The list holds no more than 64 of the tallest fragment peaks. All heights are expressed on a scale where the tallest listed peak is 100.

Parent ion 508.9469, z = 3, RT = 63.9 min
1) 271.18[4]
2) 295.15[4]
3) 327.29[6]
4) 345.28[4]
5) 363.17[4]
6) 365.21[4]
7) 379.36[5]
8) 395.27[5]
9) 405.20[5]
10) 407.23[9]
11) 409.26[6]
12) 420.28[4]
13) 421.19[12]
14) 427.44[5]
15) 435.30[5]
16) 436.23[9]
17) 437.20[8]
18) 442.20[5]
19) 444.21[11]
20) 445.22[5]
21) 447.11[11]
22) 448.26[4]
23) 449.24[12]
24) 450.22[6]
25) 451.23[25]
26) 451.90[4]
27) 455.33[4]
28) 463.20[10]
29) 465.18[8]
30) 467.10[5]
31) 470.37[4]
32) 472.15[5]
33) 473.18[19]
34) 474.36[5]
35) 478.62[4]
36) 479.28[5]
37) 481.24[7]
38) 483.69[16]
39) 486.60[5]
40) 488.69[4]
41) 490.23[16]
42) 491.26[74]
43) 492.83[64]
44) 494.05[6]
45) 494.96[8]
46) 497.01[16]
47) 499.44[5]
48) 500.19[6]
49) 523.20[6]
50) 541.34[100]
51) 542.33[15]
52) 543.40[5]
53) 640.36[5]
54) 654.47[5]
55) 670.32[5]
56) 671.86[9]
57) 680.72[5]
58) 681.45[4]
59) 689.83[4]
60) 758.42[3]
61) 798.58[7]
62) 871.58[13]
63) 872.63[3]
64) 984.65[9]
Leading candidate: DASAVVGTGLLPPTVQ, strong
Modifications: none
Molecular formula: C67H113N17O23
Theoretical neutral mass: 1523.8195 Da
Intensity explained: 35%
Cleavages seen: 4 of 15
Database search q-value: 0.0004
Order taken from the database: D1-A4, V5-G9, P12-Q16
Ion assignments: 541.34 = y5, 654.47 = y6, 345.28 = b4, 758.42 = b9, 871.58 = b10, 436.23 = b10^2+, 984.65 = b11, 492.83 = b11^2+, 444.21 = y4 or b5, 542.33 = y5 M+1, 872.63 = b10 M+1

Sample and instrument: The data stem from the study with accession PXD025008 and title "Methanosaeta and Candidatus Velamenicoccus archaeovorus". Recorded for this sample: run type: fraction series; organism: Methanosaeta and Candidatus Velamenicoccus archaeovorus (enrichment culture); material: cells; medium: methanogenic medium with limonene as carbon source; fraction: gel slice 01. The proteins had been digested by trypsin. The instrument was LTQ Orbitrap Velos, and the fragmentation method was CID. Fragment masses are of low resolution, good to about 0.5 m/z.